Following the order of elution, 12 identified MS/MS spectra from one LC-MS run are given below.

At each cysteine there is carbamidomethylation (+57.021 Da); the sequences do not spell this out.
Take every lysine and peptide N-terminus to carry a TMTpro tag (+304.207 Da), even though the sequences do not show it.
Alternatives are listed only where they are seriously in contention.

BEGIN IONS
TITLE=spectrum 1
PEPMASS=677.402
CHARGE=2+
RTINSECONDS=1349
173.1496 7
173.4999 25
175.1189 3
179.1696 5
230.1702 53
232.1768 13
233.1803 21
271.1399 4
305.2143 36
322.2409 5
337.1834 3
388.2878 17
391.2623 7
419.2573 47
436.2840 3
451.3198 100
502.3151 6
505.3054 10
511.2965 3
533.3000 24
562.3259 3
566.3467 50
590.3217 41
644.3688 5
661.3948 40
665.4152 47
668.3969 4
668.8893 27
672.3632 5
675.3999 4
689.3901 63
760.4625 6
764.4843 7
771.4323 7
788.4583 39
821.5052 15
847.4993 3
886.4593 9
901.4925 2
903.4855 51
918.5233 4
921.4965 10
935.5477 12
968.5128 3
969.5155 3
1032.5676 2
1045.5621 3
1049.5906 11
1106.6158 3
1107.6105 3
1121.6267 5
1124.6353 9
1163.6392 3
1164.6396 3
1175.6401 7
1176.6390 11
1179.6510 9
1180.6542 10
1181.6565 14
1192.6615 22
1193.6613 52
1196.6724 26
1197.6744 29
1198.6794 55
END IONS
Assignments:
y1 451.3198
y2 566.3467
y3 665.4152
y4 764.4843
y5 821.5052
y6 935.5477
b1 419.2573
b2 533.3000
b3 590.3217
b4 689.3901
b5 788.4583
b6 903.4855
y6-NH3 918.5233
b4-NH3 672.3632
b5-NH3 771.4323
b6-NH3 886.4593
a1 391.2623
a2 505.3054
a3 562.3259
a4 661.3948
a5 760.4625
parent-H2O^2+ 668.3969
parent-NH3^2+ 668.8893
internal-NGV 271.1399
tag ion 305.2143
Proposed sequence: NNGVVDK (almost certain)
Mods: only the fixed ones | Chemical formula: C46[13C]14H102N12[15N]4O18 | Calculated mass: 1352.7909 Da | Share of listed intensity explained: 58% | Residues the ladder does not order: none

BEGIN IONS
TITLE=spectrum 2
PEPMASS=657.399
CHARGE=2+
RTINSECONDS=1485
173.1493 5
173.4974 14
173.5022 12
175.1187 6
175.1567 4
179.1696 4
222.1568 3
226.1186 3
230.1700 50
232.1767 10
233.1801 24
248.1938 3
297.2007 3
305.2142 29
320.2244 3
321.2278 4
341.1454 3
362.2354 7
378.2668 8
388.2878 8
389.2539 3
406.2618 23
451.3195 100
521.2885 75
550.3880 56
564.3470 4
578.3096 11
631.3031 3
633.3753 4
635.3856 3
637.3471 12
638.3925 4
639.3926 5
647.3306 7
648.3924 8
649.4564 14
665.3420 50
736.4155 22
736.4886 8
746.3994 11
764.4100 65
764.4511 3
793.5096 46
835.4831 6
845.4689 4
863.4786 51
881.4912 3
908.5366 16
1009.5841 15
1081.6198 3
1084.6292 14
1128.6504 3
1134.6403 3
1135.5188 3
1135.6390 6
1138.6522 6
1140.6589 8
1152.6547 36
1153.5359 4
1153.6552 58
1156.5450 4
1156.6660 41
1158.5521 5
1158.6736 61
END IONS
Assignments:
y1 451.3195
y2 550.3880
y3 649.4564
y4 736.4886
y5 793.5096
y6 908.5366
b1 406.2618
b2 521.2885
b3 578.3096
b4 665.3420
b5 764.4100
b6 863.4786
b4-H2O 647.3306
b5-H2O 746.3994
b6-H2O 845.4689
a1 378.2668
a4 637.3471
a5 736.4155
a6 835.4831
parent-H2O^2+ 648.3924
tag ion 305.2142
Proposed sequence: TDGSVVK (almost certain)
Mods: only the fixed ones | Chemical formula: C45[13C]14H102N10[15N]4O18 | Calculated mass: 1312.7848 Da | Share of listed intensity explained: 57% | Residues the ladder does not order: none

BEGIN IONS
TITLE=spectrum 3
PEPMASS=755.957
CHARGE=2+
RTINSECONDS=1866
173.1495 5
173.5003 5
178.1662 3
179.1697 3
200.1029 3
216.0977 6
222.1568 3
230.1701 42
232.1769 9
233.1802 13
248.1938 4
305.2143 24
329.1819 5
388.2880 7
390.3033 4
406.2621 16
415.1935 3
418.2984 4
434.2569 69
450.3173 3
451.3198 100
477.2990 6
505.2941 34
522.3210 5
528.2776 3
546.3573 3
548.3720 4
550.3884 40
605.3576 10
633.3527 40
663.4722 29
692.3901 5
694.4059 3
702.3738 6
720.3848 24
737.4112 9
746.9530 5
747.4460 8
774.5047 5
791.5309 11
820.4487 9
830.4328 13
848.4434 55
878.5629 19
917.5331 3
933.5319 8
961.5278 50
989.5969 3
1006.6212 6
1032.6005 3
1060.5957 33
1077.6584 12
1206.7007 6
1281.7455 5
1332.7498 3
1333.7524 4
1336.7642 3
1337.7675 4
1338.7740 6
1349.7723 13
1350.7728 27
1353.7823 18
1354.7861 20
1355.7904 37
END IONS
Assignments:
y1 451.3198
y2 550.3884
y3 663.4722
y4 791.5309
y5 878.5629
y6 1006.6212
y7 1077.6584
b1 434.2569
b2 505.2941
b3 633.3527
b4 720.3848
b5 848.4434
b6 961.5278
b7 1060.5957
y4-NH3 774.5047
y6-NH3 989.5969
b4-H2O 702.3738
b5-H2O 830.4328
a1 406.2621
a2 477.2990
a3 605.3576
a4 692.3901
a5 820.4487
a6 933.5319
a7 1032.6005
parent-H2O^2+ 746.9530
parent-NH3^2+ 747.4460
internal-AQ 200.1029
internal-QS 216.0977
internal-SQL 329.1819
internal-AQSQ 415.1935
tag ion 305.2143
Proposed sequence: EAQSQLVK (almost certain)
Mods: only the fixed ones | Chemical formula: C54[13C]14H117N13[15N]4O20 | Calculated mass: 1509.9012 Da | Share of listed intensity explained: 70% | Residues the ladder does not order: none

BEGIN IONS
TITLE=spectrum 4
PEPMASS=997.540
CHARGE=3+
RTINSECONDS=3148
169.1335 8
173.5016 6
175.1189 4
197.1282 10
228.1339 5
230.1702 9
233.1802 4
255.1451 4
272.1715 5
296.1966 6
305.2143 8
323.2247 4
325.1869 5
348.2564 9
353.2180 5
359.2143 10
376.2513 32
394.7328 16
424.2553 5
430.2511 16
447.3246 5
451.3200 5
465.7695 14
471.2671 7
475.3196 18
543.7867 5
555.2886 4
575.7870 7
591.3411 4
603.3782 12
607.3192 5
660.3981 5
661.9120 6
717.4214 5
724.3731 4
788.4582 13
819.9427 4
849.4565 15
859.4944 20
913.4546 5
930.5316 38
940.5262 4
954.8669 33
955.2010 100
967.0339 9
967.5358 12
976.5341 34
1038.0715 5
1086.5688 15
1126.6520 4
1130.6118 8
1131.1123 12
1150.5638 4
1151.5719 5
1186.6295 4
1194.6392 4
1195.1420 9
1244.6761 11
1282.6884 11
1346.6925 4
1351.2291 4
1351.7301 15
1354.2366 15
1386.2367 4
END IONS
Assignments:
y1 175.1189
y2 272.1715
y4 471.2671
y8 913.4546
b1 376.2513
b2 475.3196
b3 603.3782
b4 660.3981
b5 717.4214
b6 788.4582
b7 859.4944
b8 930.5316
b10 1126.6520
y2-NH3 255.1451
y5-NH3 555.2886
y8-CH4SO 849.4565
y11-CH4SO 1150.5638
y13-CH4SO 1346.6925
a1 348.2564
a2 447.3246
internal-VGA 228.1339
internal-PVV 296.1966
internal-VQP 325.1869
internal-PVVG 353.2180
internal-VQPV 424.2553
tag ion 305.2143
y11-CH4SO M+1 1151.5719
Proposed sequence: AVQGGAAAPVVGAVQPVPGM(ox)PPM(ox)TQAPR (highly likely)
Mods: oxidation on M20 and oxidation on M23 | Chemical formula: C124[13C]7H217N35[15N]2O38S2 | Calculated mass: 2989.5802 Da | Share of listed intensity explained: 36% | Residues the ladder does not order: P9-V10, V11-M20, P21-T24, Q25-A26

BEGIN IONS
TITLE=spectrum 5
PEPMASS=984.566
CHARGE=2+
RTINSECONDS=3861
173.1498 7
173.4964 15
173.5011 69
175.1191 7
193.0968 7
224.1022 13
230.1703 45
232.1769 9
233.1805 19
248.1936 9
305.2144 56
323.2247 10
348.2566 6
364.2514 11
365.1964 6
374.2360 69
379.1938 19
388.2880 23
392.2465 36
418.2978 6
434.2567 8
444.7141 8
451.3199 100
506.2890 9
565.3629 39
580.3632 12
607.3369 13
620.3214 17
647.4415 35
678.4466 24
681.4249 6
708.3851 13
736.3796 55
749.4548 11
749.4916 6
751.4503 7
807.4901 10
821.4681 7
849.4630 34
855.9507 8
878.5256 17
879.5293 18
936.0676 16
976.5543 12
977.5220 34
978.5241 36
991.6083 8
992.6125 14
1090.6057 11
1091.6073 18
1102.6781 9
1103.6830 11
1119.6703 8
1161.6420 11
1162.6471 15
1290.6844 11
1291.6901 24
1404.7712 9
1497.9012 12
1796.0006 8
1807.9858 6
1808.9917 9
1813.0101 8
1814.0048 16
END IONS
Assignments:
y1 451.3199
y2 565.3629
y3 678.4466
y4 807.4901
y5 878.5256
y6 991.6083
y7 1119.6703
b1 392.2465
b2 506.2890
b3 607.3369
b4 736.3796
b5 849.4630
b6 977.5220
b7 1090.6057
b8 1161.6420
b9 1290.6844
a1 364.2514
a4 708.3851
a5 821.4681
tag ion 305.2144
y5 M+1 879.5293
b6 M+1 978.5241
b8 M+1 1162.6471
Proposed sequence: SNTEIQLAEINK (almost certain)
Mods: only the fixed ones | Chemical formula: C73[13C]14H148N18[15N]4O28 | Calculated mass: 1967.1185 Da | Share of listed intensity explained: 48% | Residues the ladder does not order: none

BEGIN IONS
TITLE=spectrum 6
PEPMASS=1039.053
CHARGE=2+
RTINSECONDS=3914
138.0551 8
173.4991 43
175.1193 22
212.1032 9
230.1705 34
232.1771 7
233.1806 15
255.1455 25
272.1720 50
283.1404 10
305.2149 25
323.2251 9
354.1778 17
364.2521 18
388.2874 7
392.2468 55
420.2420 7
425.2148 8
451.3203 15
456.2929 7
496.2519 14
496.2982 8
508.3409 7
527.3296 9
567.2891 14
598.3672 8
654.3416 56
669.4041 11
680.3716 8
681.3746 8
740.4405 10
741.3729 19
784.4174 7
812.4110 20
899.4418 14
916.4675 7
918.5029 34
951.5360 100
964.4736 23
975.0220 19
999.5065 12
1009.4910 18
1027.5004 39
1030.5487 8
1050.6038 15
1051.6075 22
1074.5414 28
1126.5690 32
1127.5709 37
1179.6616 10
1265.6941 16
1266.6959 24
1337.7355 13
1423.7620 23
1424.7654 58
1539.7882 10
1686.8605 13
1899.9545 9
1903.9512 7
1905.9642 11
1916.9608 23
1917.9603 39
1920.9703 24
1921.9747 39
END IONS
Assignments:
y1 175.1193
y2 272.1720
y4 456.2929
y5 527.3296
y6 598.3672
y7 669.4041
y8 740.4405
y10 951.5360
y11 1050.6038
y13 1265.6941
y15 1423.7620
b1 392.2468
b3 654.3416
b4 741.3729
b5 812.4110
b6 899.4418
b7 1027.5004
b8 1126.5690
y2-NH3 255.1455
b7-H2O 1009.4910
a1 364.2521
a5 784.4174
a7 999.5065
parent-NH3^2+ 1030.5487
internal-PN 212.1032
internal-PNA 283.1404
internal-PNAA 354.1778
internal-PNAAA 425.2148
internal-PNAAAA 496.2519
tag ion 305.2149
b8 M+1 1127.5709
y13 M+1 1266.6959
Proposed sequence: SFDSASQVPNAAAAAIPR (almost certain)
Mods: only the fixed ones | Chemical formula: C84[13C]7H146N24[15N]2O29 | Calculated mass: 2076.0925 Da | Share of listed intensity explained: 56% | Residues the ladder does not order: F2-D3, P9-N10, A15-I16

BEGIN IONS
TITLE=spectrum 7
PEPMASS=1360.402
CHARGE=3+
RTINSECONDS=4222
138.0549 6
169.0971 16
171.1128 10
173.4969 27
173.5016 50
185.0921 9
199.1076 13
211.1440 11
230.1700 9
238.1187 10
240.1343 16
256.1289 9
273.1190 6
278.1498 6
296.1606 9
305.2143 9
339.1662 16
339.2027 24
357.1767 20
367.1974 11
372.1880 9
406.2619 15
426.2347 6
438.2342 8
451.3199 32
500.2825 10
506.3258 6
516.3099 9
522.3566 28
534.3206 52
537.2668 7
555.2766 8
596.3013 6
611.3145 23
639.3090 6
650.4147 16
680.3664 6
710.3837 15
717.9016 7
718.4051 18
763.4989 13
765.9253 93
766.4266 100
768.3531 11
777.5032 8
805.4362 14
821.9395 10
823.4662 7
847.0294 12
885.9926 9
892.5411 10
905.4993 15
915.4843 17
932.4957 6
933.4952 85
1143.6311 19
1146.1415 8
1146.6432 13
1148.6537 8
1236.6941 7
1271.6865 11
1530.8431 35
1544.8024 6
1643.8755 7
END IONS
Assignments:
y1 451.3199
y2 522.3566
y3 650.4147
y4 763.4989
y5 892.5411
y7 1148.6537
y11 1530.8431
y11^2+ 765.9253
b1 406.2619
b2 534.3206
b4 718.4051
b5 805.4362
b6 933.4952
b8 1143.6311
b9 1271.6865
b2-H2O 516.3099
b6-H2O 915.4843
a2 506.3258
a6 905.4993
internal-PA 169.0971
internal-TP-CO 171.1128
internal-PS 185.0921
internal-TP 199.1076
internal-PL 211.1440
internal-PSA-H2O 238.1187
internal-PAA 240.1343
internal-PSA 256.1289
internal-QSG 273.1190
internal-PTP-H2O 278.1498
internal-PTP 296.1606
internal-QPL 339.2027
internal-PSAT 357.1767
internal-PTPA 367.1974
internal-SGQV 372.1880
internal-SQPL 426.2347
internal-PTPAA 438.2342
internal-PSATPT 555.2766
internal-PLQSGQ 611.3145
internal-PPTSQQ 639.3090
tag ion 305.2143
y11^2+ M+1 766.4266
Proposed sequence: TQPSSQPLQSGQVLPSATPTPAAPPTSQQELQAK (highly likely)
Mods: only the fixed ones | Chemical formula: C165[13C]14H294N44[15N]4O59 | Calculated mass: 4078.1832 Da | Share of listed intensity explained: 76% | Residues the ladder does not order: P3-S4, P7-L8, S10-A23, P24-S27

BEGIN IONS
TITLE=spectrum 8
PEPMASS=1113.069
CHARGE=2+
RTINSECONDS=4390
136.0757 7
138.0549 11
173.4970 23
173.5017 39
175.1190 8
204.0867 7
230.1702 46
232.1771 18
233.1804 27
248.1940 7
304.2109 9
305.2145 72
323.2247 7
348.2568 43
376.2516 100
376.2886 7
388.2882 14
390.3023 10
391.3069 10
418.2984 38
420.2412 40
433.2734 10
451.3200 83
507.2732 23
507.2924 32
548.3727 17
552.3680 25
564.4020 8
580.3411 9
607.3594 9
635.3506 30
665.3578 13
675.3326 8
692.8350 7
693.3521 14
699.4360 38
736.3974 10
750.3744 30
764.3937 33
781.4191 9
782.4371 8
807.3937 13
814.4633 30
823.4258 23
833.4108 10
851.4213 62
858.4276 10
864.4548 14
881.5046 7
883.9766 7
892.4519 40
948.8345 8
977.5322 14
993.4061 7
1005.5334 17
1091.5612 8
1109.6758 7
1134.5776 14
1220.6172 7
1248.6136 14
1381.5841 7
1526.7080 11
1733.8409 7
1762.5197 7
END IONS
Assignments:
y1 451.3200
y2 552.3680
y3 699.4360
y4 814.4633
y5 977.5322
y6 1091.5612
y7 1220.6172
b1 376.2516
b2 507.2924
b3 635.3506
b4 764.3937
b5 892.4519
b6 1005.5334
b7 1134.5776
b8 1248.6136
b10 1526.7080
y11-NH3^2+ 851.4213
a1 348.2568
a3 607.3594
a4 736.3974
a5 864.4548
Imm-Y 136.0757
tag ion 305.2145
Proposed sequence: AMQEQLENYDFTK (almost certain)
Mods: only the fixed ones | Chemical formula: C86[13C]14H155N19[15N]4O31S | Calculated mass: 2224.1331 Da | Share of listed intensity explained: 55% | Residues the ladder does not order: none

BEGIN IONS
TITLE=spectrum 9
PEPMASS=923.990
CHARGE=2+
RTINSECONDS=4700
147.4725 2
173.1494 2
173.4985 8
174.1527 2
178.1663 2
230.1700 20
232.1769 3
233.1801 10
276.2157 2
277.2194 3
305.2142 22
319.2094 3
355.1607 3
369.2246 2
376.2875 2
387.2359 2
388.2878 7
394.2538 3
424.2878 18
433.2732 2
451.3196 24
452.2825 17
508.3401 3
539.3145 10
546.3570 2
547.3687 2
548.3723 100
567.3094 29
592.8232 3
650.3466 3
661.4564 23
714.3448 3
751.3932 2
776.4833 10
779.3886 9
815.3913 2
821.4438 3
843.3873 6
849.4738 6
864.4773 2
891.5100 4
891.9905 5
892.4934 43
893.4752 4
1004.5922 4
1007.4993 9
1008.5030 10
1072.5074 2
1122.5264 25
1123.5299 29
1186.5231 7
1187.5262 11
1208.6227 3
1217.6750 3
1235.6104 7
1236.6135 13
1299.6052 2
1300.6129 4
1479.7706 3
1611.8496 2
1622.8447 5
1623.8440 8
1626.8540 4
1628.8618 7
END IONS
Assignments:
y1 451.3196
y2 548.3723
y3 661.4564
y4 776.4833
y5 891.5100
y6 1004.5922
b1 452.2825
b2 567.3094
b3 714.3448
b4 843.3873
b7 1186.5231
b8 1299.6052
b3-CH4SO 650.3466
b4-CH4SO 779.3886
b6-CH4SO 1007.4993
b7-CH4SO 1122.5264
b8-CH4SO 1235.6104
a1 424.2878
a2 539.3145
a4 815.3913
parent-CH4SO^2+ 891.9905
tag ion 305.2142
b6-CH4SO M+1 1008.5030
b7-CH4SO M+1 1123.5299
Proposed sequence: FDM(ox)ELDDLPK (almost certain)
Mods: oxidation on M3 | Chemical formula: C70[13C]14H133N13[15N]4O26S | Calculated mass: 1845.9679 Da | Share of listed intensity explained: 64% | Residues the ladder does not order: none

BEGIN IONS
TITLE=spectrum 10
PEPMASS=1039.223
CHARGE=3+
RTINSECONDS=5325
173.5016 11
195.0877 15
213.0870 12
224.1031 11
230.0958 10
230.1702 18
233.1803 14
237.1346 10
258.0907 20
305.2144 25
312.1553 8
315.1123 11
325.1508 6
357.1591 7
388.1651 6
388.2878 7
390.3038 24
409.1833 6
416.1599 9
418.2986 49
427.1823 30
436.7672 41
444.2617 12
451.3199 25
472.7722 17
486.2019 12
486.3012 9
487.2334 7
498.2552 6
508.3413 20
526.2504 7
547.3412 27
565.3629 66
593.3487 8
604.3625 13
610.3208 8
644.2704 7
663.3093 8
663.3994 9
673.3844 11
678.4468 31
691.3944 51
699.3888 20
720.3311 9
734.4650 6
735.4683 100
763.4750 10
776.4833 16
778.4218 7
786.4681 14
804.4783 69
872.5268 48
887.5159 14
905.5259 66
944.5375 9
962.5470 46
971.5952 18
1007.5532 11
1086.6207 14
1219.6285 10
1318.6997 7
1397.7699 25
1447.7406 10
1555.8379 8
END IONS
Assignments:
y1 451.3199
y2 508.3413
y3 565.3629
y4 678.4468
y5 735.4683
y6 872.5268
y6^2+ 436.7672
y7 971.5952
y7^2+ 486.3012
y8 1086.6207
y9^2+ 593.3487
y11 1397.7699
y11^2+ 699.3888
y13 1555.8379
y13^2+ 778.4218
b1 418.2986
b2 547.3412
b3 604.3625
b4 691.3944
b5 804.4783
b6 905.5259
b7 962.5470
b9 1219.6285
b10 1318.6997
b11 1447.7406
b4-H2O 673.3844
b5-H2O 786.4681
b6-H2O 887.5159
b7-H2O 944.5375
a1 390.3038
a4 663.3994
a5 776.4833
internal-HG 195.0877
internal-PD 213.0870
internal-PC-CO 230.0958
internal-VH 237.1346
internal-PC 258.0907
internal-PDV 312.1553
internal-GPC 315.1123
internal-PCV 357.1591
internal-DVHG 409.1833
internal-TGPC 416.1599
internal-PDVD 427.1823
internal-PCVE 486.2019
internal-PDVDV 526.2504
internal-PDVDVH 663.3093
tag ion 305.2144
Proposed sequence: IEGSITGPCVEIGTPDVDVHGLGGK (almost certain)
Mods: only the fixed ones | Chemical formula: C123[13C]14H225N31[15N]4O44S | Calculated mass: 3114.6516 Da | Share of listed intensity explained: 87% | Residues the ladder does not order: P8-C9, G13-T14, P15-D16

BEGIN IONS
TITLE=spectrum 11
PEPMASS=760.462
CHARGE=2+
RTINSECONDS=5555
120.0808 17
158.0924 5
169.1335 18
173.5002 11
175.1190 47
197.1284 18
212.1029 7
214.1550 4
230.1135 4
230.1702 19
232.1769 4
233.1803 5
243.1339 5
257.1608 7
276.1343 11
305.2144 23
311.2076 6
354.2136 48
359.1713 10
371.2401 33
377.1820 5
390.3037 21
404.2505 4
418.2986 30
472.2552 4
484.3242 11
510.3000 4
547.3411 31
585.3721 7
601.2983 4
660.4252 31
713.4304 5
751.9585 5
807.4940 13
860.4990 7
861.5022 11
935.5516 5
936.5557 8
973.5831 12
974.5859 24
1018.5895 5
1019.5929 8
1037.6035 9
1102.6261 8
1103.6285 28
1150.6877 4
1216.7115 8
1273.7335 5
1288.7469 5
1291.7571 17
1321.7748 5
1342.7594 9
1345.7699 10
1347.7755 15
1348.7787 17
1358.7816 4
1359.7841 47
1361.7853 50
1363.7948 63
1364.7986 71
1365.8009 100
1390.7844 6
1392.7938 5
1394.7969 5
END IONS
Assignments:
y1 175.1190
y3 371.2401
y4 484.3242
y5 585.3721
y6 713.4304
y7 860.4990
y8 973.5831
y9 1102.6261
b1 418.2986
b2 547.3411
b3 660.4252
b4 807.4940
b5 935.5516
y1-NH3 158.0924
y2-NH3 257.1608
y3-NH3 354.2136
b6-H2O 1018.5895
a1 390.3037
internal-FQT-H2O 359.1713
internal-FQT 377.1820
Imm-F 120.0808
tag ion 305.2144
Proposed sequence: IEIFQTLPVR (almost certain)
Mods: only the fixed ones | Chemical formula: C65[13C]7H119N15[15N]2O18 | Calculated mass: 1518.9095 Da | Share of listed intensity explained: 36% | Residues the ladder does not order: P8-V9

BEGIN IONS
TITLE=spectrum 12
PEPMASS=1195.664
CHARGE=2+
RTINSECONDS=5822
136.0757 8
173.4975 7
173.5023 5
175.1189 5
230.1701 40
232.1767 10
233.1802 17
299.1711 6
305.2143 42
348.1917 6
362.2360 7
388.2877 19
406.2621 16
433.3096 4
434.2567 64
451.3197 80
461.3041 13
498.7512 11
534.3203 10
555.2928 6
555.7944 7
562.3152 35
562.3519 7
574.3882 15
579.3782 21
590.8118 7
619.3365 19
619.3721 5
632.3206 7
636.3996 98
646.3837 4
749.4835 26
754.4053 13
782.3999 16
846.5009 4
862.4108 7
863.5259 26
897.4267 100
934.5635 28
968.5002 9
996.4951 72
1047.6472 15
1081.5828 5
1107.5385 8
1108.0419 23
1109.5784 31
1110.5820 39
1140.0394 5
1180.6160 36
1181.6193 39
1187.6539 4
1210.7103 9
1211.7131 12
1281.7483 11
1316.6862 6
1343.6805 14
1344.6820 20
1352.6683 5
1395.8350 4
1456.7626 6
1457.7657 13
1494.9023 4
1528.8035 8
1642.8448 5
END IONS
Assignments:
y1 451.3197
y2 579.3782
y3 636.3996
y4 749.4835
y5 863.5259
y6 934.5635
y7 1047.6472
y8 1210.7103
y9 1281.7483
b1 434.2567
b2 562.3152
b3 619.3365
b4 782.3999
b5 897.4267
b6 996.4951
b7 1109.5784
b8 1180.6160
b9 1343.6805
b10 1456.7626
y1-H2O 433.3096
y2-NH3 562.3519
y3-NH3 619.3721
y5-NH3 846.5009
a1 406.2621
a2 534.3203
a4 754.4053
a6 968.5002
a7 1081.5828
internal-LAN 299.1711
internal-IAY 348.1917
Imm-Y 136.0757
tag ion 305.2143
b7 M+1 1110.5820
b8 M+1 1181.6193
y8 M+1 1211.7131
b9 M+1 1344.6820
Proposed sequence: EQGYDVIAYLANIGQK (almost certain)
Mods: only the fixed ones | Chemical formula: C96[13C]14H174N22[15N]4O32 | Calculated mass: 2389.3139 Da | Share of listed intensity explained: 78% | Residues the ladder does not order: none

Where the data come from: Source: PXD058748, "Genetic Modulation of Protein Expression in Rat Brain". The sample was prepared from Rattus norvegicus. Sample conditions: material: whole brain. Protease for the digest: trypsin. Setup: Orbitrap Fusion, HCD.